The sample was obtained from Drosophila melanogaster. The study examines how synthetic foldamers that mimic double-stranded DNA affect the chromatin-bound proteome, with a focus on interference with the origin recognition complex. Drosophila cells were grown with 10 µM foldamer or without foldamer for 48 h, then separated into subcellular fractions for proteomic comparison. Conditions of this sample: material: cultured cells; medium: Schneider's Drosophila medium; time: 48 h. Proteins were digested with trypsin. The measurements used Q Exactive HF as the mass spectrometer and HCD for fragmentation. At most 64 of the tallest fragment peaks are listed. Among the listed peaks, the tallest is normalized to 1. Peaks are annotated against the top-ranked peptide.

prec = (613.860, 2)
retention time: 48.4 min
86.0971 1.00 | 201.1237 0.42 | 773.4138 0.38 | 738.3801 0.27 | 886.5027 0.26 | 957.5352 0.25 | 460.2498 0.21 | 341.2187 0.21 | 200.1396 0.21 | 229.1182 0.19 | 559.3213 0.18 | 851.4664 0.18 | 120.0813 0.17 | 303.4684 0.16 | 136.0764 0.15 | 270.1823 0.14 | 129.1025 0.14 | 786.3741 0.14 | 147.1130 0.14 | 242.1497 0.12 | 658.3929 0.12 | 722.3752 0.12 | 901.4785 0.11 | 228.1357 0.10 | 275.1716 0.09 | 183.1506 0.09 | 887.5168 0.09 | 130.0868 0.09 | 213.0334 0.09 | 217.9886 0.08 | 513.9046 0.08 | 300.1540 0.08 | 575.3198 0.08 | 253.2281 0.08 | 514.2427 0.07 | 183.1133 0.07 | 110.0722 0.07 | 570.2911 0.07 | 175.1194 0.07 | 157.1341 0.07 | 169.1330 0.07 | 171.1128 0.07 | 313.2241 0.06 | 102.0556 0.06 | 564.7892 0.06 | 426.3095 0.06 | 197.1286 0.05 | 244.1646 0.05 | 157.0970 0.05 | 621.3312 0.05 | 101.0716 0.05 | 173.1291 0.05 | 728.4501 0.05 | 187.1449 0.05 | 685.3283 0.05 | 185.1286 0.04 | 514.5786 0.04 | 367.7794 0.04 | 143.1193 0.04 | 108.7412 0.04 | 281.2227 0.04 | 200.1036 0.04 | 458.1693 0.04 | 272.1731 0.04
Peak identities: 86.0971 imm. L/I | 101.0716 imm. Q | 129.1025 a2 | 130.0868 y1-NH3 | 143.1193 int(GI-CO) | 147.1130 y1 | 157.0970 b2 | 157.1341 int(IA-CO) | 171.1128 int(GI) | 185.1286 int(IA) | 200.1036 int(QA) | 201.1237 int(ID-CO) | 229.1182 int(ID) | 242.1497 int(GIA) | 270.1823 b3 | 275.1716 y3 | 300.1540 int(AID) | 313.2241 a4 | 341.2187 b4 | 460.2498 y5 | 559.3213 y6 | 658.3929 y7 | 773.4138 y8 | 886.5027 y9 | 957.5352 y10
Top hit: VGIAIDVVGQAGK
How sure: firm
Lower-ranked matches: none
Calculated mass: 1225.7030 Da; Backbone bonds with an ion: 9 of 12; Taxon: Drosophila melanogaster; Precursor neutral mass: 1225.705 Da; Stretches of unproven order: V1-G2, G9-Q10, A11-G12